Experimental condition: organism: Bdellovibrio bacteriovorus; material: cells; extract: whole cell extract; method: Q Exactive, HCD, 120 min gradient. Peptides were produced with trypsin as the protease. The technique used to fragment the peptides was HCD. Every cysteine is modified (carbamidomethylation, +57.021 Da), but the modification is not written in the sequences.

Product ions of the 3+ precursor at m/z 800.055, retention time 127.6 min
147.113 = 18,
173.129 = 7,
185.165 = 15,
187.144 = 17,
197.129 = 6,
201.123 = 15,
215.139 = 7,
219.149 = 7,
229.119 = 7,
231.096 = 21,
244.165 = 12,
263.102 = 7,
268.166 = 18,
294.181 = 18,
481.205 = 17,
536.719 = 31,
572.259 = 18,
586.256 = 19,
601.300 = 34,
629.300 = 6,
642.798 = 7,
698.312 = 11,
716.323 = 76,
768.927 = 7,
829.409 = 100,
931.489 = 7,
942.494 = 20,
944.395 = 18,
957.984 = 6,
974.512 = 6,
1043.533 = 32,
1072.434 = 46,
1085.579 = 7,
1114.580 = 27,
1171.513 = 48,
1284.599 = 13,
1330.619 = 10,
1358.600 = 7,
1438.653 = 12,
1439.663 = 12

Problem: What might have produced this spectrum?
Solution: FDEQTHGEQVLATILDGSYFK [confident]

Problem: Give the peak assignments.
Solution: {"y7": 829.409, "y6": 716.323, "b10": 1171.513, "b9": 1072.434, "y5": 601.300, "y9": 1043.533, "b9 2+": 536.719, "y10": 1114.580, "y8": 942.494, "b10 2+": 586.256, "y2": 294.181, "y1": 147.113, "TI-CO internal": 187.144, "LD-CO internal": 201.123, "b11": 1284.599, "b13-NH3": 1439.663, "b13-H2O": 1438.653, "y6-H2O": 698.312, "TI internal": 215.139, "LD internal": 229.119, "b2": 263.102, "b11 2+": 642.798, "TI-H2O internal": 197.129}